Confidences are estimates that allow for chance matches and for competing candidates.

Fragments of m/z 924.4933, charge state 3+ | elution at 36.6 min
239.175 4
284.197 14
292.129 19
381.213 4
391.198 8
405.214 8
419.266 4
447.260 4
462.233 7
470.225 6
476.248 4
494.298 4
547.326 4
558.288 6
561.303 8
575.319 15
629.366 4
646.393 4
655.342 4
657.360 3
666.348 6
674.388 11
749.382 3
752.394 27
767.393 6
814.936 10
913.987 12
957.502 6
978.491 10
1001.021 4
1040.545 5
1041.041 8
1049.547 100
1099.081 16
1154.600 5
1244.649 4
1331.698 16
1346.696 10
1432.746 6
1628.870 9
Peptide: VAIYQVPSSPTPVTPQKPEPPPQGEK (0.99)
Mods: none; Molecular formula: C126H199N31O39; Precursor mass error: +1.4 ppm; Intensity explained: 88%; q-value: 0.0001; Protein's organism: Photorhabdus laumondii
Peak labels: 284.197 b(3), 292.129 internal YQ, 391.198 internal YQV, 405.214 internal IYQ, 419.266 a(4), 447.260 b(4), 470.225 internal PSSPT, 476.248 internal AIYQ, 547.326 a(5), 558.288 y(5), 575.319 b(5), 646.393 a(6), 655.342 y(6), 657.360 b(6)-NH3, 666.348 y(12)^2, 674.388 b(6), 752.394 y(7), 814.936 y(15)^2, 913.987 y(17)^2, 957.502 y(18)^2, 978.491 y(9), 1001.021 y(19)^2, 1040.545 y(20)-H2O^2, 1041.041 y(20)-NH3^2, 1049.547 y(20)^2, 1099.081 y(21)^2, 1154.600 y(22)-NH3^2, 1244.649 y(23)^2, 1331.698 y(12), 1432.746 y(13), 1628.870 y(15)

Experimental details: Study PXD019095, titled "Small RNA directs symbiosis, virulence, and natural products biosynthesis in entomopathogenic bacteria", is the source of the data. The analysed material came from Photorhabdus laumondii. The sample was digested using trypsin. Measured on Q Exactive.